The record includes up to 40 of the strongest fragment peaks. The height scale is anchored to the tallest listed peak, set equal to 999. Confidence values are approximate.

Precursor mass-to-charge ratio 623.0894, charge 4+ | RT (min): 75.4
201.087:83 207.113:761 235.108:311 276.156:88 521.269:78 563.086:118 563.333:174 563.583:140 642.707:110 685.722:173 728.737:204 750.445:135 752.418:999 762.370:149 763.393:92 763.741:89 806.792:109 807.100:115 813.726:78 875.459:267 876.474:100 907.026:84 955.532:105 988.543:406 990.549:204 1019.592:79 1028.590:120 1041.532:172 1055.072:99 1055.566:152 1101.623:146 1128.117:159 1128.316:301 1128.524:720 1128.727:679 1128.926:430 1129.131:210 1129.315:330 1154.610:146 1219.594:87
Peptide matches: {"AYAEELASRGLNIILISRNEEK": "90%"}
Modified residues: none; Precursor mass error: -0.0 ppm; Share of listed intensity explained: 44%; Bond coverage: 10 of 21; Protein: Inactive hydroxysteroid dehydrogenase-like protein 1 (HSDL1, Q3SXM5); Protein positions: 82-103
Peak annotations:
201.087 83 internal AE
207.113 761 a2
235.108 311 b2
276.156 88 y2
521.269 78 unknown
563.086 118 unknown
563.333 174 unknown
563.583 140 unknown
642.707 110 y17^3
685.722 173 y18^3
728.737 204 y19^3
750.445 135 unknown
752.418 999 y20^3
762.370 149 y6
763.393 92 unknown
763.741 89 unknown
806.792 109 unknown
807.100 115 unknown
813.726 78 unknown
875.459 267 y7
876.474 100 unknown
907.026 84 y16^2
955.532 105 unknown
988.543 406 y8
990.549 204 unknown
1019.592 79 unknown
1028.590 120 unknown
1041.532 172 unknown
1055.072 99 unknown
1055.566 152 unknown
1101.623 146 y9
1128.117 159 y20^2
1128.316 301 unknown
1128.524 720 unknown
1128.727 679 unknown
1128.926 430 unknown
1129.131 210 unknown
1129.315 330 unknown
1154.610 146 unknown
1219.594 87 unknown

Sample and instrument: Origin (species): Homo sapiens. Conditions of this sample: strain: U2OS; treatment: hydroxyurea; time: 2 h; extract: His10-SUMO-2 conjugate purification (denaturing). Protease used: trypsin. Frag. method: HCD.